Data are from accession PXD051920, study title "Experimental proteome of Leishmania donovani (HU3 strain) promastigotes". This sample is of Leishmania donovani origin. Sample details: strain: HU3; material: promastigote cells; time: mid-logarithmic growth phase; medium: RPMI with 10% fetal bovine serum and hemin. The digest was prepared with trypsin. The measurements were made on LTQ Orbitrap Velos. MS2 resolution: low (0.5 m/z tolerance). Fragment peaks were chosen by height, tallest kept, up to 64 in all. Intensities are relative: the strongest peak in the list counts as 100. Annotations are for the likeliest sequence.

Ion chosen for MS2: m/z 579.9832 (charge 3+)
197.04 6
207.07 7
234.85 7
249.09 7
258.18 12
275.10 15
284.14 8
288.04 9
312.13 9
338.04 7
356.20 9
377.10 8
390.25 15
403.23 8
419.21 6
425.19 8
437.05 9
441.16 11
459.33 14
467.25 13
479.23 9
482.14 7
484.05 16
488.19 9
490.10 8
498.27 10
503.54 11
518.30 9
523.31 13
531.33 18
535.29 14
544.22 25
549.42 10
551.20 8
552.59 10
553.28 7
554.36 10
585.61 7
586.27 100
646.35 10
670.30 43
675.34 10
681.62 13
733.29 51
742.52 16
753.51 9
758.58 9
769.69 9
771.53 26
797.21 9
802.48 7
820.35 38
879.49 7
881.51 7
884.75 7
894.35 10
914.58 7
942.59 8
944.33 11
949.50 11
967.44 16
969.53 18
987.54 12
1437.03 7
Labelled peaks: 586.27: y5, 733.29: y6, 670.30: b6, 820.35: y7, 771.53: b7, 484.05: y8^2, 967.44: y8, 390.25: y3, 275.10: y2, 523.31: b5, 987.54: b9-H2O, 258.18: y2-NH3, 503.54: b9^2, 675.34: b12^2, 377.10: b7-H2O^2
Proposed sequence: RVPLGFTFSFPVDQK, 0.99
Mods: none
Calculated mass: 1736.9250 Da
Mass error: +1.6 ppm
Cleavages seen: 8 of 14
Precursor neutral mass: 1736.928 Da
Order not shown by the fragments: R1-G5, P11-V12, Q14-K15